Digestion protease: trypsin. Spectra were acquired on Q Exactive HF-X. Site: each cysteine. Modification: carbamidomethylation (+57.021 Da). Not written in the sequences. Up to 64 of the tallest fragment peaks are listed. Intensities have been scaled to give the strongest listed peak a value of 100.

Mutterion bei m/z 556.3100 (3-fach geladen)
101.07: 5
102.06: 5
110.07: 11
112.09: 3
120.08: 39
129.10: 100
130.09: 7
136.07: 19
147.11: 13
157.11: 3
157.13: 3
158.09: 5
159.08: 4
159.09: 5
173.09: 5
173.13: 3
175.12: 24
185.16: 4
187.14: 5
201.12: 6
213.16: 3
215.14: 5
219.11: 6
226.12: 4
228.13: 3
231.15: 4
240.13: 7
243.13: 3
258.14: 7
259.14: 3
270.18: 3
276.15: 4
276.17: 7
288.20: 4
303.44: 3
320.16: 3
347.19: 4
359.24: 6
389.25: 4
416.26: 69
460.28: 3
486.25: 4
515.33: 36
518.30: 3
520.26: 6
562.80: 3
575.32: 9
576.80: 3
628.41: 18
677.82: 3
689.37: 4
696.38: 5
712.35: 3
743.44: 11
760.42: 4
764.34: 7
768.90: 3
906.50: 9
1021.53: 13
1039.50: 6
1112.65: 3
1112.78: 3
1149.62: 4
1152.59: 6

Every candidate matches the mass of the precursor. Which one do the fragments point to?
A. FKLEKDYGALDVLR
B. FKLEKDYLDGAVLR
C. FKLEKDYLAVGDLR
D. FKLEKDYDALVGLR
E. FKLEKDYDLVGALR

FKLEKDYDLVGALR, labeled E. Count the b and y ions that match: 12 for A, 15 for B, 12 for C, 15 for D and 20 for E.

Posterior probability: 99%
Peak identities:
102.06 → immonium E
112.09 → immonium R-NH3
120.08 → immonium F
136.07 → immonium Y
157.11 → y1-H2O
158.09 → y1-NH3
175.12 → y1
185.16 → internal-LV-CO
213.16 → internal-LV
215.14 → internal-LE-CO
228.13 → internal-VGA
240.13 → internal-EK-H2O
243.13 → internal-LE
258.14 → internal-EK
259.14 → b2-NH3
270.18 → internal-LVG
276.17 → b2
288.20 → y2
359.24 → y3
389.25 → b3
416.26 → y4
486.25 → internal-LEKD
515.33 → y5
518.30 → b4
520.26 → b8^2
575.32 → y10^2
576.80 → b9^2
628.41 → y6
696.38 → y12^2
743.44 → y7
760.42 → y13^2
906.50 → y8
1021.53 → y9
1039.50 → b8
1149.62 → y10
1152.59 → b9